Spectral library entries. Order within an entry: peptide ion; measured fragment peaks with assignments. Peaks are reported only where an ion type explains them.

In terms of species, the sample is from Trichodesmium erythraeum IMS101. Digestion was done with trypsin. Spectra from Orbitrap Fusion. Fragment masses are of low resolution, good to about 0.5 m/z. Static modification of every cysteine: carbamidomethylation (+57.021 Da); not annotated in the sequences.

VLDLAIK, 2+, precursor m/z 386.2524
147.2 75 y1
185.1 100 a2
213.0 28 b2
242.2 15 y2-H2O
260.2 63 y2
280.1 10 y5++
300.1 88 a3
328.1 21 b3
331.1 58 y3
441.2 11 b4
444.2 34 y4
559.3 55 y5
560.3 27 y5 M+1
672.4 46 y6
Confidence in the match: probable, 95%

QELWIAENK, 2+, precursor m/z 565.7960
129.1 95 y1-H2O
147.1 38 y1
159.1 82 Imm-W
230.1 34 a2
258.1 44 b2
261.1 70 y2
353.1 45 b3-H2O
371.1 26 b3
461.2 100 y4
462.3 31 y4 M+1
539.2 34 b4-H2O
574.3 48 y5
652.3 35 b5-H2O
723.4 26 b6-H2O
760.4 60 y6
Confidence in the match: confident, 99%

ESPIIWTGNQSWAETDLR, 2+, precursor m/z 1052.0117
175.0 16 y1
288.2 100 y2
296.1 32 b3-H2O
314.1 18 b3
399.2 26 a4
409.2 32 b4-H2O
427.2 45 b4
428.3 17 b4 M+1
504.2 19 y4
512.2 24 a5
522.2 16 b5-H2O
540.3 16 b5
633.3 21 y5
704.3 19 y6
890.3 23 y7
977.4 46 y8
978.4 33 y8 M+1
1276.5 74 y11
1277.6 51 y11 M+1
1377.6 82 y12
1378.5 71 y12 M+1
1563.6 60 y13
1676.8 20 y14
Confidence in the match: confident, 99%